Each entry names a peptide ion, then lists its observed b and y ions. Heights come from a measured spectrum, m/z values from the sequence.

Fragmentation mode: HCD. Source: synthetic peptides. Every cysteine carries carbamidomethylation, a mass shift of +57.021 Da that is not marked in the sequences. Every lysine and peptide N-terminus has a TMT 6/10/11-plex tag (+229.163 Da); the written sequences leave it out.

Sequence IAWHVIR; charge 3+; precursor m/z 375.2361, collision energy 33
175.119 460 y1
262.669 370 y4^2
288.203 410 y2
343.254 519 b1
369.218 70 b4^2
387.271 999 y3
391.227 20 y6^2
414.291 959 b2
524.330 400 y4
600.371 190 b3
710.410 40 y5
737.430 20 b4
781.447 60 y6

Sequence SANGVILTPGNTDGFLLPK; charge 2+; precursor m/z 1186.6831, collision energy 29
317.202 50 b1
376.276 125 y1
388.239 50 b2
473.328 999 y2
502.282 50 b3
559.304 75 b4
586.413 175 y3
658.372 300 b5
699.497 50 y4
771.456 325 b6
884.540 375 b7
903.586 225 y6
985.588 624 b8
1018.613 25 y7
1119.661 25 y8
1253.705 25 b11
1290.725 25 y10
1387.778 375 y11
1469.780 100 b13
1488.826 125 y12
1601.910 75 y13
1673.870 25 b15
1714.994 50 y14
1786.954 50 b16
1900.038 100 b17

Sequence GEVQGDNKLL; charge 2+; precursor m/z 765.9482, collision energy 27
287.192 40 b1
416.234 190 b2
515.303 140 b3
602.444 40 y3
643.361 170 b4
643.859 350 b8^2
700.401 999 b9^2
716.487 599 y4
815.410 589 b6
888.535 120 y6
929.453 20 b7
1016.594 80 y7
1115.662 80 y8
1244.705 20 y9

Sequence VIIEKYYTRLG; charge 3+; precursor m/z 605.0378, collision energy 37
189.123 60 y2
329.239 539 b1
442.323 350 b2
446.272 80 y4
521.357 669 b5^2
555.407 180 b3
565.332 310 y7^2
602.889 629 b6^2
609.336 130 y5
629.853 190 y8^2
684.421 709 b7^2
686.395 370 y9^2
734.944 350 b8^2
742.937 999 y10^2
772.399 170 y6
1258.699 80 y8
1371.783 120 y9
1484.867 110 y10